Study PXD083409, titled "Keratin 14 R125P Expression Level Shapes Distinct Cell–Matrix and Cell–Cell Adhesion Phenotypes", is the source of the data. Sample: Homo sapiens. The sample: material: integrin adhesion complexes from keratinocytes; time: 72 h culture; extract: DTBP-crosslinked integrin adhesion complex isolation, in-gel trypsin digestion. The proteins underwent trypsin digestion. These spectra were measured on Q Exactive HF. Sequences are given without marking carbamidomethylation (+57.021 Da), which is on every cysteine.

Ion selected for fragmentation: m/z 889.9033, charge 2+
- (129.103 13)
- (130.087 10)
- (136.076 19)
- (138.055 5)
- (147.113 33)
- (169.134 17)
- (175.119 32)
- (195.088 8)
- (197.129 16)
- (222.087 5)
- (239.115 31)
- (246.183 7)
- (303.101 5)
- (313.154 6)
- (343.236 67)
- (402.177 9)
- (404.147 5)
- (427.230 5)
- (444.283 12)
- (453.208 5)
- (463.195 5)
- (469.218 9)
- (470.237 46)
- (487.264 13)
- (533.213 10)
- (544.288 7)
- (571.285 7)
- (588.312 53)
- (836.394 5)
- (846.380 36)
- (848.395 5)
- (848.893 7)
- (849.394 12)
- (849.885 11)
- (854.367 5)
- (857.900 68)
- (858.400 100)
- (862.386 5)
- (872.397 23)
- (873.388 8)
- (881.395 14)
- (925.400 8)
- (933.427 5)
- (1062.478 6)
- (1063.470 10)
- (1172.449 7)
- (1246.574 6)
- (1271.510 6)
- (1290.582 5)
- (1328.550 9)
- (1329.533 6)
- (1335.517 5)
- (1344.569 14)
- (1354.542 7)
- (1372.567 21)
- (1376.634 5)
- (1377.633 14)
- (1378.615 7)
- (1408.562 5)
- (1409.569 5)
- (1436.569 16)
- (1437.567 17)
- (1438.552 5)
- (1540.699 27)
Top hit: NRM[Oxidation]DGTYACSYTPVK, 0.90
Elemental formula: C74H115N21O26S2; Mass error: +8.8 ppm; Taxon: Homo sapiens; Observed mass: 1777.792 Da
Marked peaks:
| m/z | ion |
|---|---|
| 129.103 | y1-H2O |
| 130.087 | y1-NH3 |
| 136.076 | imm. Y |
| 147.113 | y1 |
| 246.183 | y2 |
| 343.236 | y3 |
| 444.283 | y4 |
| 463.195 | b8²⁺ |
| 469.218 | b4-CH4SO |
| 533.213 | b4 |
| 836.394 | y7-H2O |
| 857.900 | precursor-CH4SO²⁺ |
| 858.400 | precursor-CH4SO²⁺+i |
| 881.395 | precursor-NH3²⁺ |
| 925.400 | b8 |
| 1172.449 | b10 |
| 1246.574 | y11 |
| 1271.510 | b11-CH4SO |
| 1335.517 | b11 |
| 1344.569 | y12-NH3 |
| 1372.567 | b12-CH4SO |
| 1408.562 | a12 |
| 1409.569 | a12+i |
| 1436.569 | b12 |
| 1437.567 | b12+i |